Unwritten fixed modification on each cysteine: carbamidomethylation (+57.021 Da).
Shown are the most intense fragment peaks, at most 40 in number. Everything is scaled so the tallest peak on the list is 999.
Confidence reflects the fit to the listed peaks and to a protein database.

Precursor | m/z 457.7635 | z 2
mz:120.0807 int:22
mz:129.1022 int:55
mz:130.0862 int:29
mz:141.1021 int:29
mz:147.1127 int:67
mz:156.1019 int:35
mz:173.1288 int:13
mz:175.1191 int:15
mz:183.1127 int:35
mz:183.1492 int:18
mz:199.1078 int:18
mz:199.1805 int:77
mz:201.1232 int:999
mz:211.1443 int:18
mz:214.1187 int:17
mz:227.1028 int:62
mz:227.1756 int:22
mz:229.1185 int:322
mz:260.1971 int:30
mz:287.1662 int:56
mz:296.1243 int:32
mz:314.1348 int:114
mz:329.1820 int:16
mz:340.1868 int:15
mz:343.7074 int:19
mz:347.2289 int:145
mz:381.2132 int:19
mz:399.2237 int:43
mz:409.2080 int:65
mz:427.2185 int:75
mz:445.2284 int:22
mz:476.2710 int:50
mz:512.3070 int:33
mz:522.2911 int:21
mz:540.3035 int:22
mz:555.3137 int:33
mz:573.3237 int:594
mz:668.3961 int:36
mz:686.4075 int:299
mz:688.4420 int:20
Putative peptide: DILPESLK [0.99]
Elemental formula: C41H71N9O14; Mass error: +0.4 ppm; Share of listed intensity explained: 88%; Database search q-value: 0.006; Measured neutral mass: 913.512 Da
Matched peaks: 147.1127 is y1 +K | 260.1971 is y2 +L | 347.2289 is y3 +S | 476.2710 is y4 +E | 573.3237 is y5 +P | 287.1662 is y5++ | 686.4075 is y6 +L | 343.7074 is y6++ | 229.1185 is b2 +DI | 129.1022 is y1-H2O | 130.0862 is y1-NH3 | 555.3137 is y5-H2O | 668.3961 is y6-H2O | 201.1232 is a2 | 183.1492 is internal LP-CO | 199.1078 is internal PE-CO | 199.1805 is internal IL-CO | 211.1443 is internal LP | 227.1028 is internal PE | 227.1756 is internal IL | 296.1243 is internal PES-H2O | 314.1348 is internal PES | 340.1868 is internal LPE | 427.2185 is internal LPES

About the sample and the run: Cleaved with trypsin. These are HCD spectra acquired on Orbitrap Exploris 480.